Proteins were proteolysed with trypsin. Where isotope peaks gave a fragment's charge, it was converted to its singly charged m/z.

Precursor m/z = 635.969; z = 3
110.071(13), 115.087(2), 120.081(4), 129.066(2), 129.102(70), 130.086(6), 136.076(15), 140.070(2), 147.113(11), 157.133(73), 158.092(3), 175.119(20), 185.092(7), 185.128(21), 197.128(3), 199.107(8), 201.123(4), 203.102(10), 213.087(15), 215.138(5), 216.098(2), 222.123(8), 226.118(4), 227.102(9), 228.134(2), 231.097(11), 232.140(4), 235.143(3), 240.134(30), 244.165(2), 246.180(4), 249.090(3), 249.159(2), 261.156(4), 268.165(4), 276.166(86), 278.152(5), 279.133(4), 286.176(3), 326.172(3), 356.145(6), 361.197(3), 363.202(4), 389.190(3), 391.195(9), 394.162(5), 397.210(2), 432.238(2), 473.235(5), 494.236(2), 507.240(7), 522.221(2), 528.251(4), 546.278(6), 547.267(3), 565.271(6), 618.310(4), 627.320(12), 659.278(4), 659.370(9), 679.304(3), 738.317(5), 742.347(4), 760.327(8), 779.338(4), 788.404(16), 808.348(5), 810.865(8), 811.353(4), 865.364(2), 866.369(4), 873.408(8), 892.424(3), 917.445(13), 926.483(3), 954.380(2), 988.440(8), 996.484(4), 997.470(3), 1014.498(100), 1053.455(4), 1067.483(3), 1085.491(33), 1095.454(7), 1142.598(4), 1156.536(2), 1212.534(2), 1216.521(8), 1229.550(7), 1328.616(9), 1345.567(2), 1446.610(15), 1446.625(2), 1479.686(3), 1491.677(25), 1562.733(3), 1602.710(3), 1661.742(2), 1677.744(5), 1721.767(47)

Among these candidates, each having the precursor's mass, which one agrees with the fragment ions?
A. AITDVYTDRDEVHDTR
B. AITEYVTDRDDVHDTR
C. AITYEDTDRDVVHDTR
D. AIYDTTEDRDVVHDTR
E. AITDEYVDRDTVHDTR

Chosen: B (AITEYVTDRDDVHDTR). Matched b and y fragment ions: 9 for A, 14 for B, 10 for C, 7 for D and 9 for E.

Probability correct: 99%
Peak identities: {"276.166": "y2", "157.133": "a2", "1721.767": "y14", "1491.677": "y12", "185.128": "b2", "175.119": "y1", "136.076": "imm Y", "110.071": "imm H", "627.320": "y5", "1328.616": "y11", "391.195": "y3", "810.865": "y13^2+", "507.240": "y8^2+", "1229.550": "y10", "394.162": "internal TEY", "742.347": "y6", "528.251": "y4", "268.165": "b3-H2O", "286.176": "b3", "1602.710": "y13-H2O", "158.092": "y1-NH3", "397.210": "b4-H2O"}